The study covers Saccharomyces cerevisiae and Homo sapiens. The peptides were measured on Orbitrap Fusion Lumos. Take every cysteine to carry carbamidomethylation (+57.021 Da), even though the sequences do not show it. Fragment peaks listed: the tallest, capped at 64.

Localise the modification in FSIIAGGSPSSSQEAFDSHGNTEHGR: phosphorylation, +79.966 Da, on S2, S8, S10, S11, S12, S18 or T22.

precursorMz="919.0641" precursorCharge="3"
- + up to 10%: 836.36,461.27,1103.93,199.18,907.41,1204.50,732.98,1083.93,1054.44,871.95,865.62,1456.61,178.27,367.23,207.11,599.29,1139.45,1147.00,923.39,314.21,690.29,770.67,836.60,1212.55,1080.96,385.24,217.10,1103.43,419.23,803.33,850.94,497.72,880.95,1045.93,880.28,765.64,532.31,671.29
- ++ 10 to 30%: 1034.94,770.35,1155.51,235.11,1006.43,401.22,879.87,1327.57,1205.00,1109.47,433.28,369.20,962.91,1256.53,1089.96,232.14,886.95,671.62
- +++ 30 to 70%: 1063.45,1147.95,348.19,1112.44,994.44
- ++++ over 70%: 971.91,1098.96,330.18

The modified residue is S8: FSIIAGGS[+79.9663]PSSSQEAFDSHGNTEHGR. Ion evidence (y17++ at 923.39 and y18++ at 971.91) fits S8, not S10. ion(s): y16++ at 879.87, y17++ at 923.39 and y18++ at 971.91 | fits: S8 | does not fit: S11. y15++ at 836.36, y16++ at 879.87 and y18++ at 971.91: consistent with S8, not with S12.

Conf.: strong
Peaks accounted for:
971.91 → y18++
1098.96 → y22-H3PO4++
330.18 → b3-H2O+
1063.45 → y21-H3PO4++
1147.95 → y22++
348.19 → b3+
1112.44 → y21++
994.44 → y9+
1034.94 → y20-H3PO4++
770.35 → y7+
1155.51 → y23-H3PO4++
235.11 → b2+
1006.43 → y19-H3PO4++
879.87 → y16++
1327.57 → y12+
1205.00 → y23++ 13C
1109.47 → y10+
433.28 → a4+
369.20 → y3+
962.91 → y18-H2O++
1256.53 → y11+
232.14 → y2+
836.36 → y15++
461.27 → b4+
1103.93 → y21-NH3++
907.41 → y8+
1204.50 → y23++
1083.93 → y20++
1456.61 → y13+
207.11 → a2+
599.29 → y5+
1139.45 → y22-NH3++
923.39 → y17++
314.21 → internal SII
385.24 → internal SIIA
217.10 → b2-H2O+
1103.43 → y21-H2O++
803.33 → y23+++
497.72 → y9++
532.31 → b5+